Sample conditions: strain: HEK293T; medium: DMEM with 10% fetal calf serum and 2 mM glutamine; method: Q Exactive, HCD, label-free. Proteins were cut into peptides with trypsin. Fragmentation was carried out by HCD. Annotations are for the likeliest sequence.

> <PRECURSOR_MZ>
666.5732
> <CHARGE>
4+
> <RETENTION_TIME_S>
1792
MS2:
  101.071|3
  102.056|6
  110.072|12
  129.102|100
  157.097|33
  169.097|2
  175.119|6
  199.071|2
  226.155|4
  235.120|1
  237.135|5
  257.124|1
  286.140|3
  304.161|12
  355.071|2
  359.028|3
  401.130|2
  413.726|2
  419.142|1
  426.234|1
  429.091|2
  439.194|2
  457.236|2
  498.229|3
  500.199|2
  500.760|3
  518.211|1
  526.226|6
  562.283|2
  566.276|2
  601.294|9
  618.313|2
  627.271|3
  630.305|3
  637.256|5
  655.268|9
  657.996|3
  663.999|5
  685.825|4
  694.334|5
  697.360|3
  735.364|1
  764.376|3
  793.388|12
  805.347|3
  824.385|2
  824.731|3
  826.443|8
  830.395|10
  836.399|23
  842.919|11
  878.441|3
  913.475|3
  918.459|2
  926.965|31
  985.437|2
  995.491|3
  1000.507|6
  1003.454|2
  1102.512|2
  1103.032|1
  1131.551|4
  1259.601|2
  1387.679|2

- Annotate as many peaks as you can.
  imm(Q) = 101.071; imm(E) = 102.056; imm(H) = 110.072; a(2) = 129.102; b(2) = 157.097; internal PA = 169.097; y(1) = 175.119; internal PK = 226.155; internal HP = 235.120; internal VH = 237.135; internal QQ = 257.124; b(3) = 286.140; y(2) = 304.161; y(7)++ = 413.726; internal ESSD = 419.142; internal PTVQ = 426.234; internal SDVH = 439.194; y(8)++ = 457.236; y(9)++ = 500.760; y(15)+++ = 562.283; y(10)++ = 566.276; y(5) = 601.294; y(17)+++ = 618.313; y(11)++ = 630.305; y(18)+++ = 663.999; y(12)-NH3++ = 685.825; y(12)++ = 694.334; y(20)+++ = 735.364; y(21)+++ = 764.376; y(22)+++ = 793.388; y(7) = 826.443; b(24)+++ = 830.395; y(23)+++ = 836.399; y(15)++ = 842.919; y(16)++ = 878.441; y(8) = 913.475; y(17)-NH3++ = 918.459; y(17)++ = 926.965; y(18)++ = 995.491; y(9) = 1000.507; y(10) = 1131.551; y(11) = 1259.601; y(12) = 1387.679

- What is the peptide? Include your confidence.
  GVESSDVHPAPTVQQMSSPKPAEER (0.99)

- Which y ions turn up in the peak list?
  y1, y2, y5, y7, y8, y9, y10, y11, y12, y15, y16, y17, y18, y20, y21, y22 and y23.